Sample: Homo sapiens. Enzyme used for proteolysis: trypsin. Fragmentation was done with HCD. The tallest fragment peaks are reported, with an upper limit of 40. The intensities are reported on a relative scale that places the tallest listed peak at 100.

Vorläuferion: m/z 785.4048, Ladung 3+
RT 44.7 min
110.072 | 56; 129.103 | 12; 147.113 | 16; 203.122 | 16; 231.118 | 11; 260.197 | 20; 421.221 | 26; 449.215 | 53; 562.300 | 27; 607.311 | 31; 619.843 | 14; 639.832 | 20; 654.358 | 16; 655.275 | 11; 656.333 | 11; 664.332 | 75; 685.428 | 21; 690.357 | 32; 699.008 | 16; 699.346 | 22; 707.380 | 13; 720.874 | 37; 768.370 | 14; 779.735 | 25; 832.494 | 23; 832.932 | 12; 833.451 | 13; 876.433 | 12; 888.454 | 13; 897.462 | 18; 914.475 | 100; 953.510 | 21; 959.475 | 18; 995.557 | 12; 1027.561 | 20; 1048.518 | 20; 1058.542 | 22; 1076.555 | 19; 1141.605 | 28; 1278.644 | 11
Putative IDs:
1) (pyro)-QSLHLQWTVHNLPYHQELK (confidence 0.99)
Elemental formula: C109H160N30O29
Bond coverage: 11 of 18
From protein: Oncostatin-M-specific receptor subunit beta (OSMR, Q99650)
Location: 46-64
Protein's organism: Homo sapiens
Observed mass: 2353.193 Da
Peak assignments: y7 = 914.475 | b11^2 = 664.332 | imm H = 110.072 | b4 = 449.215 | b12^2 = 720.874 | b6 = 690.357 | b10^2 = 607.311 | y9 = 1141.605 | b5 = 562.300 | a4 = 421.221 | p-NH3^3 = 779.735 | b9-H2O = 1058.542 | y15^2 = 953.510 | y2 = 260.197 | y10^2 = 639.832 | y8 = 1027.561 | b9 = 1076.555 | b8-H2O = 959.475 | y1 = 147.113 | y5 = 654.358 | internal-PYHQEL = 768.370 | y14-NH3^2 = 888.454 | y1-H2O = 129.103 | y13^2 = 832.932 | b7 = 876.433